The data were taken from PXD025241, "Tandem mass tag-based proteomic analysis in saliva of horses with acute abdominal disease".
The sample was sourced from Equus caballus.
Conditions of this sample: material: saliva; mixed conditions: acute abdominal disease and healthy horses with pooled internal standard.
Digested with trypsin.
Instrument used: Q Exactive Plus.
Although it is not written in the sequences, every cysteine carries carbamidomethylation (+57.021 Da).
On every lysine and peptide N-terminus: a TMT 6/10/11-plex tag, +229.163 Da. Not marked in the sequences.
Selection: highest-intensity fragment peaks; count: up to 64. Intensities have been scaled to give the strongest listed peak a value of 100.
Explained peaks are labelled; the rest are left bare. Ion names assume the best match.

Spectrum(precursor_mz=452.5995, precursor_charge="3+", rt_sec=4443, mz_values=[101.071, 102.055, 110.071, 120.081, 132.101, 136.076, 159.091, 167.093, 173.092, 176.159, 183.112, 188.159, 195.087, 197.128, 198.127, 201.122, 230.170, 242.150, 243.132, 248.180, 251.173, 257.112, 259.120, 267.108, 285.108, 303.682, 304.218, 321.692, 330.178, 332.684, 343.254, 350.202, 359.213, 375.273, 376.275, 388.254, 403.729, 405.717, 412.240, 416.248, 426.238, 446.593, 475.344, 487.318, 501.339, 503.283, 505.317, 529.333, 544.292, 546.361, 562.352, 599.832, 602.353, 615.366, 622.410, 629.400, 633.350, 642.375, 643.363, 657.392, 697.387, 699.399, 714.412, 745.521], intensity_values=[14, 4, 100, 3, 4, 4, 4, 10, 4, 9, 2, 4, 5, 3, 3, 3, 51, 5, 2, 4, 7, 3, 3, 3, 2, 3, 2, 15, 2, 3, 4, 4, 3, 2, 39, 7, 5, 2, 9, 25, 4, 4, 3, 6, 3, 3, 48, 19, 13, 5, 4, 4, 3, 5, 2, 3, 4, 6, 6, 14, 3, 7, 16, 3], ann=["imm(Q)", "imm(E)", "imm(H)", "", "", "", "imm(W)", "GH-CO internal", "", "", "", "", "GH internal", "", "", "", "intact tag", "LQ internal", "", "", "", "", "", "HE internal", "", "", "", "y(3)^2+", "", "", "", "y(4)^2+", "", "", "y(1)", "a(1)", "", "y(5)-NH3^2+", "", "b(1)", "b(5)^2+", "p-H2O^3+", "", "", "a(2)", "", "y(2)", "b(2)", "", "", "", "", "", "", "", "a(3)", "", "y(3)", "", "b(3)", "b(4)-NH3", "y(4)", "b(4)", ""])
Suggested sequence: WLQGHEK (0.99)
Mods: only the fixed ones
Molecular formula: C57[13C]8H100N14[15N]2O15
Theoretical neutral mass: 1354.7763 Da
Mass error: +0.3 ppm
Matched intensity: 73%
Cleavages seen: 6 of 6
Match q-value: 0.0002
Specificity: one end was not made by the enzyme
Order not fixed by the main ion series: none